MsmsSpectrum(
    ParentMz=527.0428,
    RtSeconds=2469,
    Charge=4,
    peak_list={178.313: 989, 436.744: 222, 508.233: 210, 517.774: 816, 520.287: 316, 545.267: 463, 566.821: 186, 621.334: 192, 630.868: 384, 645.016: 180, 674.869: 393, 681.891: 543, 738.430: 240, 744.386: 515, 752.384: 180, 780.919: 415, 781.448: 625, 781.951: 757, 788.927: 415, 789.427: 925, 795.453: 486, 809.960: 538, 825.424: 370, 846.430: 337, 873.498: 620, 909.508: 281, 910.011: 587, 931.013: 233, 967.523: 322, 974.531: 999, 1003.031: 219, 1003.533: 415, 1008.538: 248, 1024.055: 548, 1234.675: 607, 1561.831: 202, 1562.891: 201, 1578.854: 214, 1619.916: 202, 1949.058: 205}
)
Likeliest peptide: GVDAQGTLSKIFKLGGRDSR, probability 0.99
Formula: C90H153N29O29
Calculated monoisotopic mass: 2104.1389 Da
Backbone bonds with an ion: 12 of 19
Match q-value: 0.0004
From protein: Myelin basic protein (MBP, P02686)
Location: 277-296
Residues the ladder does not order: G1-V2, A4-Q5, T7-S9, I11-F12, S19-R20
Explained peaks:
1949.058,y18
744.386,z7
436.744,z8^2
566.821,z10^2
630.868,z11^2
781.448,z14^2
809.960,z15^2
909.508,z17^2
645.016,z18^3
545.267,c6
846.430,c9
974.531,c10
1234.675,c12
681.891,c13^2
738.430,c14^2
795.453,c16^2
873.498,c17^2
931.013,c18^2
1562.891,z14+1
1619.916,z15+1
781.951,z14^2 iso1
910.011,z17^2 iso1

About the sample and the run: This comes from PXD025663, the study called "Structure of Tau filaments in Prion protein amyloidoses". The sample was prepared from Homo sapiens. Conditions of this sample: material: frontal cortex; clinical group: Alzheimer disease; extract: sarkosyl-insoluble Tau fraction. Digestion protease: trypsin. Peptides were fragmented with EThcD and the spectra were recorded on Orbitrap Fusion Lumos.